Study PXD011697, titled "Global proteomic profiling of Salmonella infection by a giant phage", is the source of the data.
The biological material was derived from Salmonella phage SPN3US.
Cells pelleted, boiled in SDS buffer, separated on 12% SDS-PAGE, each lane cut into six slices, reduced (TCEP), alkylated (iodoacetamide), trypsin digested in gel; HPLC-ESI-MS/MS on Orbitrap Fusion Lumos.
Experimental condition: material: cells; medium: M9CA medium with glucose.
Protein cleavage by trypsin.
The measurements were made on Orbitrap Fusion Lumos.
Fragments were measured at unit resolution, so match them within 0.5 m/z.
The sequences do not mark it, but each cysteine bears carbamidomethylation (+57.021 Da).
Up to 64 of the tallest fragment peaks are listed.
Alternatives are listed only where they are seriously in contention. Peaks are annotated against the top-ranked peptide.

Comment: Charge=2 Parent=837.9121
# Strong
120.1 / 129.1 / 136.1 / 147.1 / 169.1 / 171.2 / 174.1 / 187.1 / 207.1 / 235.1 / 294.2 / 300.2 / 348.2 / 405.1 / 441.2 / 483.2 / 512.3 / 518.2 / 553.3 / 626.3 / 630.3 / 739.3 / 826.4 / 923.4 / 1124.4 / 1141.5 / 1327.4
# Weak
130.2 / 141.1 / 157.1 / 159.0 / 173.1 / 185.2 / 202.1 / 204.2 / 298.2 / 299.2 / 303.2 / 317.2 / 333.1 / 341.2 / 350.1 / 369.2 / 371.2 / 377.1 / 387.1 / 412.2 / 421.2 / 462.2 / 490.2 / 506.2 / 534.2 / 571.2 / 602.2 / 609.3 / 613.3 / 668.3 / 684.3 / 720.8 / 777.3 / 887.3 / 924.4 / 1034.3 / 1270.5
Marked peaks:
147.1 → y1 +K
294.2 → y2 +F
441.2 → y3 +F
512.3 → y4 +A
626.3 → y5 +N
739.3 → y6 +L
826.4 → y7 +S
923.4 → y8 +P
462.2 → y8++
1141.5 → y9 +W[+31.9898]
571.2 → y9++
1270.5 → y10 +E
720.8 → y12++ +LG
235.1 → b2 +YA
348.2 → b3 +L
405.1 → b4 +G
534.2 → b5 +E
129.1 → y1-H2O
609.3 → y5-NH3
387.1 → b4-H2O
207.1 → a2
377.1 → a4
506.2 → a5
120.1 → Imm-F
924.4 → y8 M+1
Candidate: YALGEW[+31.9898]PSLNAFFK - strong
Modified residues: dioxidation on W6
Elemental formula: C81H111N17O22
Monoisotopic mass: 1673.8090 Da
Precursor mass error: +0.4 ppm
Share of listed intensity explained: 57%
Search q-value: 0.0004
Organism: Salmonella phage
Precursor neutral mass: 1673.810 Da
Stretches of unproven order: Y1-A2